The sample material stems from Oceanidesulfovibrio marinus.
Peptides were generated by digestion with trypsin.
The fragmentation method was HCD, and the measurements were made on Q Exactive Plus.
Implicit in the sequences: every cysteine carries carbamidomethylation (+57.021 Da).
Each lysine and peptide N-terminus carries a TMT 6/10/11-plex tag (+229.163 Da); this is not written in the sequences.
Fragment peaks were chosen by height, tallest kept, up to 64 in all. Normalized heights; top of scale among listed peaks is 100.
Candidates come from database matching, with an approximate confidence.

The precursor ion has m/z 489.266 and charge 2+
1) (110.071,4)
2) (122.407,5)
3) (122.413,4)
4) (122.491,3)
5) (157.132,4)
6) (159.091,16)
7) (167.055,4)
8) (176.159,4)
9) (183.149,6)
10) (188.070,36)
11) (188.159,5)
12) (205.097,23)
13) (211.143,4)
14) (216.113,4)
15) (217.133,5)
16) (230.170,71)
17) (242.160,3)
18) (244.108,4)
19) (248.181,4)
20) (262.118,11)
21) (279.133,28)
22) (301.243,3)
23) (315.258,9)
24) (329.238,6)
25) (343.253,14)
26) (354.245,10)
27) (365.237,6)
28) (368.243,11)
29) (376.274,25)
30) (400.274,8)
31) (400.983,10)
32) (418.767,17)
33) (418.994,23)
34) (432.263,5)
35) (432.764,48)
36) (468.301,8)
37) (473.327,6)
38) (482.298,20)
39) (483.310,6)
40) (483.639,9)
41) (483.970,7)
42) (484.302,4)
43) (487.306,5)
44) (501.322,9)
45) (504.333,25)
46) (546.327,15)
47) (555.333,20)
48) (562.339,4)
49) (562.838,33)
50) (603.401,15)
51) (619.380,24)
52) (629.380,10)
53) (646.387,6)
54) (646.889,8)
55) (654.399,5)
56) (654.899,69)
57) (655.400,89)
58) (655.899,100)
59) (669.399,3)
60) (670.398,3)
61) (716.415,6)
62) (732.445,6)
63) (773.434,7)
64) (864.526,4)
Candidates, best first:
#1 VATQSGW (0.85)
#2 something unlisted (0.15)
Chemical formula: C41[13C]4H69N10[15N]O13; Calculated monoisotopic mass: 976.5181 Da; Bond coverage: 6 of 6; Cleavage: one end was not made by the enzyme; Residues the ladder does not order: none
Matched peaks: 230.170 is tag ion; 205.097 is y(1); 159.091 is immonium W; 262.118 is y(2); 629.380 is b(4); 501.322 is b(3); 400.274 is b(2); 773.434 is b(6); 716.415 is b(5); 483.310 is b(3)-H2O; 329.238 is b(1); 473.327 is a(3); 244.108 is y(2)-H2O; 301.243 is a(1)